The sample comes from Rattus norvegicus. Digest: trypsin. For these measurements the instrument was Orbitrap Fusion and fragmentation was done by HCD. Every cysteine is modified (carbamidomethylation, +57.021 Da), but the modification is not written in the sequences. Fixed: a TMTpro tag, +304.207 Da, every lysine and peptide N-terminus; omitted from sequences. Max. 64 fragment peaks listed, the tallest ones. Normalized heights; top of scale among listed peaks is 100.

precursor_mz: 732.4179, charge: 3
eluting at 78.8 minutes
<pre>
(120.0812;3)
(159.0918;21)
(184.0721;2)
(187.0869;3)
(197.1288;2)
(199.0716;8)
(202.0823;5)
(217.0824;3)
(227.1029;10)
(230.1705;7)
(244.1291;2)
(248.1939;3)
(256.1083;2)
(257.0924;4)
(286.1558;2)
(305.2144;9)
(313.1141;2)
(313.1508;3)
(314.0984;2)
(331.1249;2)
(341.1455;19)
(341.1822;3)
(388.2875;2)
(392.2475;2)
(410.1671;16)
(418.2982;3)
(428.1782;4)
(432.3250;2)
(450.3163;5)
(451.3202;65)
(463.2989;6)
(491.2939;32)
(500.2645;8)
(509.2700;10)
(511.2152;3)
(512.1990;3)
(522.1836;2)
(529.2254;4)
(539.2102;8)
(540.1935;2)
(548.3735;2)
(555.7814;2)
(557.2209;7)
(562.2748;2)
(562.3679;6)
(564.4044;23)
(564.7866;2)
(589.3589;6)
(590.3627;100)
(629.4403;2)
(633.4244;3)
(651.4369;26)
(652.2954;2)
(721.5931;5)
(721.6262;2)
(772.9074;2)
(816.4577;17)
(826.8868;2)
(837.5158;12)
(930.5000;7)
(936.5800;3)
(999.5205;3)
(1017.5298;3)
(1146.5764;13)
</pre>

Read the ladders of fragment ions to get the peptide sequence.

For precursor m/z 732.4179 and charge 3+: neutral mass 2194.232 Da.

The y ions, taken from the C-terminus, build up from water plus a proton (19.018):
y1 451.3202: +432.3024 = K(+304.21)
y2 564.4044: +113.0842 = L/I
y3 651.4369: +87.0325 = S
y4 837.5158: +186.0789 = W
y5 936.5800: +99.0642 = V
From the last y ion to the intact peptide (MH+): 1258.66 = residues not identified by this step

b series read N-terminus first; origin at a proton (1.007):
b1 491.2939: +490.2866 = W with the terminal +304.21
b2 590.3627: +99.0688 = V
b4 816.4577: +226.0950 = a gap that may be E + P (this step gives no order)
b5 930.5000: +114.0423 = N
b6 1017.5298: +87.0298 = S
b7 1146.5764: +129.0466 = E

Given the precursor mass, the b ion at 1146.5764 and the y ion at 936.5800 break bonds that are 113.09 apart: L/I

What the steps support is WV(226.0950 Da)NSELVWSLK; they leave the rest open. L stands for leucine or isoleucine, which have the same mass.

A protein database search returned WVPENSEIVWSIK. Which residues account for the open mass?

226.0950: PE, 226.095 by calculation
Peptide mass: 2194.228 Da (calculated).

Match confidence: almost certain
Fragment matches:
  159.0918 Imm-W
  184.0721 int. NS-H2O
  197.1288 int. VP
  199.0716 int. SE-H2O
  202.0823 int. NS
  217.0824 int. SE
  227.1029 int. PE
  286.1558 int. VW
  305.2144 intact tag
  313.1141 int. ENS-H2O
  331.1249 int. ENS
  341.1455 int. PEN
  428.1782 int. PENS
  451.3202 y1
  463.2989 a1
  491.2939 b1
  557.2209 int. PENSE
  562.3679 a2
  564.4044 y2
  590.3627 b2
  633.4244 y3-H2O
  651.4369 y3
  816.4577 b4
  837.5158 y4
  930.5000 b5
  936.5800 y5
  999.5205 b6-H2O
  1017.5298 b6
  1146.5764 b7